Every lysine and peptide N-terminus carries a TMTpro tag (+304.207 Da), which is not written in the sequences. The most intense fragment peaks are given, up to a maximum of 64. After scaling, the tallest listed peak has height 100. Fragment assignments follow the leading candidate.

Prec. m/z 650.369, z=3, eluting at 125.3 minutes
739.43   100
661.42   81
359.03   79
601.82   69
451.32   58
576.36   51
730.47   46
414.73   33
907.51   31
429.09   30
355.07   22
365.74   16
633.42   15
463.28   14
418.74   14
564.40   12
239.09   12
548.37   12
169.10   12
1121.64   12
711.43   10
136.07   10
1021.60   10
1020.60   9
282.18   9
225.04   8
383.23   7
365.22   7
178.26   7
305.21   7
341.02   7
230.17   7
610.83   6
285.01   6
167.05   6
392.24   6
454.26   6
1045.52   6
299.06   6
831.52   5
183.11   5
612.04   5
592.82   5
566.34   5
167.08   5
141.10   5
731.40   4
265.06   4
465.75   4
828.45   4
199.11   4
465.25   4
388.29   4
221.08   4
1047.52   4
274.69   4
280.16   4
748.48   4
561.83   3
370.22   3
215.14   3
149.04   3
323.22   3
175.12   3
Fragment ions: y1 +K at 451.32; y2 +I at 564.40; y3 +S(+79.97) at 731.40; y4 +P at 828.45; y4^2+ at 414.73; y5^2+ +T at 465.25; b1 +S at 392.24; b2 +A at 463.28; b3 +L at 576.36; b4 +Y at 739.43; b6 +PA at 907.51; b7 +L at 1020.60; b8 +T at 1121.64; y3-H3PO4 at 633.42; y4-H3PO4 at 730.47; y4-H3PO4^2+ at 365.74; y5-H3PO4 at 831.52; a3 at 548.37; a4 at 711.43; int(PA-CO) at 141.10; int(PA) at 169.10; int(TP) at 199.11; int(LT) at 215.14; int(PS(+79.97)) at 265.06; int(PAL) at 282.18; int(PALT) at 383.23; imm. Y at 136.07; intact tag at 305.21; y5^2+ isotope at 465.75; b7 isotope at 1021.60
Top hit: SALYPALTPS(+79.97)IK
Confidence in the match: very high
Mods: phosphorylation on S10; Molecular formula: C75[13C]14H148N15[15N]4O26P; Monoisotopic mass: 1948.0932 Da; Share of listed intensity explained: 54%; Backbone bonds with an ion: 10 of 11; Precursor neutral mass: 1948.085 Da; Residues the ladder does not order: P5-A6

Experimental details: Sample conditions: fraction: 7. Proteins were digested with trypsin. Fragmentation was carried out by HCD.